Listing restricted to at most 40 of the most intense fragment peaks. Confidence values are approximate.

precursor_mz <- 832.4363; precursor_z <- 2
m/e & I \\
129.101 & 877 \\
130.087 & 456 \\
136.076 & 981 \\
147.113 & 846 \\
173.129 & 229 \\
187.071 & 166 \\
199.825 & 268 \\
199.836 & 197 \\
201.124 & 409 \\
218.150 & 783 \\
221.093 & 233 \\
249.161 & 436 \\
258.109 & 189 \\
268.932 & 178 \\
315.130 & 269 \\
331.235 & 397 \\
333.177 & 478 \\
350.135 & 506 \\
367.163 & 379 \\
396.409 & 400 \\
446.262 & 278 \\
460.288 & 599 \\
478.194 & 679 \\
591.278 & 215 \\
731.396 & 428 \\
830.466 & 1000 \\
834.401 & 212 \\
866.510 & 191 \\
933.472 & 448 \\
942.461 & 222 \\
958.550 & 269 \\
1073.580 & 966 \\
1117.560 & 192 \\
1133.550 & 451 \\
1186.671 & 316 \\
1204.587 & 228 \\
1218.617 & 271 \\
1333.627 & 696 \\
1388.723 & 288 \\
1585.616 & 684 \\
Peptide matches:
1) YGEQIDKVEAAEIAK, 90%
Formula: C73H118N18O26
Precursor error: +7.0 ppm
Cleavages seen: 11 of 14
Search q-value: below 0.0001
Source protein: Uncharacterized protein (FUT82_03350, A0A0B7GWD7)
Fragment matches: 129.101 (y1-H2O) | 130.087 (y1-NH3) | 136.076 (immonium Y) | 147.113 (y1) | 187.071 (internal GE) | 201.124 (y2-NH3) | 218.150 (y2) | 221.093 (b2) | 258.109 (internal EQ) | 315.130 (internal GEQ) | 331.235 (y3) | 350.135 (b3) | 478.194 (b4) | 591.278 (b5) | 731.396 (y7) | 830.466 (y8) | 834.401 (b7) | 933.472 (b8) | 1073.580 (y10) | 1133.550 (b10) | 1186.671 (y11) | 1204.587 (b11) | 1333.627 (b12)

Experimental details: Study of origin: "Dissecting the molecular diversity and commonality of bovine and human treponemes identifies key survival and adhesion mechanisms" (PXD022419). Conditions of this sample: organism: Treponema phagedenis; material: cell pellet. Enzyme used for proteolysis: trypsin. Spectra from Q Exactive.